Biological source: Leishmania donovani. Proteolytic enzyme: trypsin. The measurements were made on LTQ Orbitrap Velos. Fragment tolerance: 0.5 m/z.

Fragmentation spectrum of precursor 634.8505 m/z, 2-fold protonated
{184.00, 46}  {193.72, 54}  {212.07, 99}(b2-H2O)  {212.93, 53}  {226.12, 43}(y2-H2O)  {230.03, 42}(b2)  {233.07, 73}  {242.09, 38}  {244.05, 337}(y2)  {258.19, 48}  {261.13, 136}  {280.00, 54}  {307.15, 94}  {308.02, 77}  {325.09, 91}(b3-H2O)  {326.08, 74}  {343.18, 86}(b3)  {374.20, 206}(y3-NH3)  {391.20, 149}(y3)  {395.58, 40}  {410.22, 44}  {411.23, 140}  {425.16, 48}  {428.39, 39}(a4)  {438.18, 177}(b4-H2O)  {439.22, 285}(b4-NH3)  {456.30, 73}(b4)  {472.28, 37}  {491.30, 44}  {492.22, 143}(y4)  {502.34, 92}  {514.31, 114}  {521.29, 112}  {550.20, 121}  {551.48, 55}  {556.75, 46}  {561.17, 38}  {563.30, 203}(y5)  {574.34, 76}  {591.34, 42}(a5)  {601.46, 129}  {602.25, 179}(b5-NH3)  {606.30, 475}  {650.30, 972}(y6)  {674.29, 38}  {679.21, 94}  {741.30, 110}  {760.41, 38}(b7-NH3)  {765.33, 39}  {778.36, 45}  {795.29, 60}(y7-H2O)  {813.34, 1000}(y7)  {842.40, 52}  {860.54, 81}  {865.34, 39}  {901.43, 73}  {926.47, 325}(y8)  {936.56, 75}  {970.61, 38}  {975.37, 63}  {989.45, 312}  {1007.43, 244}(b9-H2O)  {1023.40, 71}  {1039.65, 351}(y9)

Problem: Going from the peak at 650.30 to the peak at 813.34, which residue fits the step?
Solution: The gap equals 163.04 and corresponds to tyrosine (Y), which has a residue mass of 163.06.

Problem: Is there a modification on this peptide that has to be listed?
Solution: Nope.

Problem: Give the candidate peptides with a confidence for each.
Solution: QTLLYSATFPK
Confidence in the match: 99%

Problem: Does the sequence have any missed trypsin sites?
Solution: Missed cleavages: none.

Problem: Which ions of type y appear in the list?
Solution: y2, y3, y4, y5, y6, y7, y8 and y9.

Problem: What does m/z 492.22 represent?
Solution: The ion y4 gives the peak at m/z 492.22; it corresponds to the last 4 residues (TFPK), charge 1+.

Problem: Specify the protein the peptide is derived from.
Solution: Probable eukaryotic initiation factor 4A (LDBPK_320410, A0A3Q8IF94), residues 324 to 334; the same sequence is also encoded elsewhere (other genes: 2).